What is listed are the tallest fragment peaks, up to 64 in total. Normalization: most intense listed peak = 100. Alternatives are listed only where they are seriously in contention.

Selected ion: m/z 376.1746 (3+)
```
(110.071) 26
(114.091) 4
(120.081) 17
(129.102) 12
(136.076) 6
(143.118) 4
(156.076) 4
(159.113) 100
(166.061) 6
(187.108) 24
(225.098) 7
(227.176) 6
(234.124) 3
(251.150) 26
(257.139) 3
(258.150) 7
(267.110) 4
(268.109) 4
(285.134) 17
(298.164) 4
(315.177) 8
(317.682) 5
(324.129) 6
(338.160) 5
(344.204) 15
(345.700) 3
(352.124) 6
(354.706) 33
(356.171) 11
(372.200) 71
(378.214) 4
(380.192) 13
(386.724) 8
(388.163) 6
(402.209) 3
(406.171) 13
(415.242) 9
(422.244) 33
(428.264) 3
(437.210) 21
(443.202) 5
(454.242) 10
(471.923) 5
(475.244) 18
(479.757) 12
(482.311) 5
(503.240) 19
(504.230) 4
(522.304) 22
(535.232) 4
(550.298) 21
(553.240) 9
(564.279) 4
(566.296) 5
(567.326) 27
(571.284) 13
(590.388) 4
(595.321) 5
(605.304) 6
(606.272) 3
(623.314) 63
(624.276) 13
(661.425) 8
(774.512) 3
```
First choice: RTGGMAFHSY
Conf.: 99%
Calculated mass: 1125.5026 Da
Mass error: -0.5 ppm
Share of listed intensity explained: 29%
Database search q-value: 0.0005
Protein: Fatty acid synthase (FASN, P49327)
Protein's organism: Homo sapiens
Residues whose order the peaks leave open: R1-G3, H8-Y10
Annotation: imm H at 110.07, imm F at 120.08, imm Y at 136.08, b3 at 315.18, a4 at 344.20, internal AFH at 356.17, b4 at 372.20, y3-H2O at 388.16, y3 at 406.17, internal AFHS at 443.20, a5 at 475.24, b5 at 503.24, y4-H2O at 535.23, y4 at 553.24, y5-H2O at 606.27, y5 at 624.28

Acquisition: Species listed for the study: Escherichia coli and Homo sapiens. Measurement was carried out with no protease digestion. Peptides were fragmented with HCD and the spectra were recorded on Orbitrap Exploris 480.